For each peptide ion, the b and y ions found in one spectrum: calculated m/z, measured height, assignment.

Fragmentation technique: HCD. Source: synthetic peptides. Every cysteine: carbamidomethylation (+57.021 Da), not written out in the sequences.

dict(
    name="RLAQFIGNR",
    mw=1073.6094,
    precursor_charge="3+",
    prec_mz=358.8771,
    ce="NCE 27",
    peaks=[(175.119, 148, "y1"), (230.137, 22, "y4 2+"), (235.148, 36, "b4 2+"), (270.192, 60, "b2"), (289.162, 31, "y2"), (303.672, 4, "y5 2+"), (341.230, 199, "b3"), (346.183, 999, "y3"), (459.267, 374, "y4"), (469.288, 613, "b4"), (606.336, 165, "y5"), (616.357, 423, "b5")]
)

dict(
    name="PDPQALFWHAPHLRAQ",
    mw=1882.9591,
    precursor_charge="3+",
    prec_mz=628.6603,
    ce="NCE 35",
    peaks=[(147.076, 13, "y1"), (213.087, 224, "b2"), (218.114, 16, "y2"), (312.682, 87, "y5 2+"), (361.209, 94, "y6 2+"), (374.215, 56, "y3"), (396.727, 20, "y7 2+"), (438.198, 26, "b4"), (465.257, 110, "y8 2+"), (487.299, 88, "y4"), (509.235, 32, "b5"), (558.297, 135, "y9 2+"), (622.320, 30, "b6"), (624.358, 85, "y5"), (631.831, 41, "y10 2+"), (688.373, 53, "y11 2+"), (721.410, 999, "y6"), (723.891, 102, "y12 2+"), (769.388, 22, "b7"), (787.921, 29, "y13 2+"), (792.448, 429, "y7"), (836.447, 81, "y14 2+"), (929.506, 271, "y8"), (955.467, 11, "b8"), (1115.586, 156, "y9"), (1262.654, 90, "y10"), (1375.738, 24, "y11"), (1446.775, 28, "y12")]
)

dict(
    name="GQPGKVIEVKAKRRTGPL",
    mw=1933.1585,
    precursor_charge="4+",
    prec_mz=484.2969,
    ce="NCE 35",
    peaks=[(132.102, 5, "y1"), (186.087, 405, "b2"), (229.155, 21, "y2"), (342.889, 4, "y9 3+"), (375.912, 70, "y10 3+"), (414.264, 9, "y7 2+"), (449.783, 53, "y8 2+"), (456.621, 12, "y12 3+"), (489.644, 10, "y13 3+"), (513.830, 115, "y9 2+"), (532.342, 87, "y14 3+"), (543.325, 14, "y5"), (551.349, 169, "y15 3+"), (563.364, 208, "y10 2+"), (567.325, 15, "b6"), (583.700, 999, "y16 3+"), (627.886, 363, "y11 2+"), (684.428, 619, "y12 2+"), (699.426, 4, "y6"), (733.962, 617, "y13 2+"), (798.009, 136, "y14 2+"), (826.520, 449, "y15 2+"), (827.521, 178, "y7")]
)

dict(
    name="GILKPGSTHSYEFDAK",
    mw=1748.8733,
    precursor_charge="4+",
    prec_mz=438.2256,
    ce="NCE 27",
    peaks=[(147.113, 48, "y1"), (171.113, 65, "b2"), (218.150, 186, "y2"), (284.197, 4, "b3"), (333.177, 19, "y3"), (381.205, 5, "b11 3+"), (424.219, 5, "b12 3+"), (446.870, 39, "y12 3+"), (489.569, 36, "y13 3+"), (489.772, 6, "b10 2+"), (498.725, 12, "y8 2+"), (527.263, 34, "y14 3+"), (549.249, 15, "y9 2+"), (564.958, 2, "y15 3+"), (571.304, 12, "b11 2+"), (592.765, 22, "y10 2+"), (609.288, 26, "y5"), (621.275, 45, "y11 2+"), (635.825, 26, "b12 2+"), (669.802, 999, "y12 2+"), (709.359, 3, "b13 2+"), (733.849, 19, "y13 2+"), (772.351, 20, "y6"), (859.383, 68, "y7"), (996.442, 21, "y8"), (1097.490, 4, "y9"), (1184.522, 5, "y10"), (1241.543, 7, "y11")]
)

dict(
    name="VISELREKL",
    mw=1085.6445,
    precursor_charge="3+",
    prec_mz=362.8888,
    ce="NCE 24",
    peaks=[(132.102, 100, "y1"), (213.160, 66, "b2"), (260.197, 16, "y2"), (329.716, 47, "y5 2+"), (389.239, 6, "y3"), (394.237, 30, "y6 2+"), (429.234, 63, "b4"), (437.753, 999, "y7 2+"), (494.295, 459, "y8 2+"), (545.341, 27, "y4"), (658.425, 85, "y5"), (787.467, 50, "y6"), (874.499, 100, "y7")]
)

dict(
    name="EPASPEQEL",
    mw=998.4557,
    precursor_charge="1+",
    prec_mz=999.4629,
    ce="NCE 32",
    peaks=[(132.102, 86, "y1"), (227.103, 614, "b2"), (385.172, 109, "b4"), (389.203, 233, "y3"), (482.225, 76, "b5"), (615.298, 999, "y5"), (702.330, 181, "y6"), (739.326, 112, "b7"), (868.368, 86, "b8"), (870.420, 76, "y8")]
)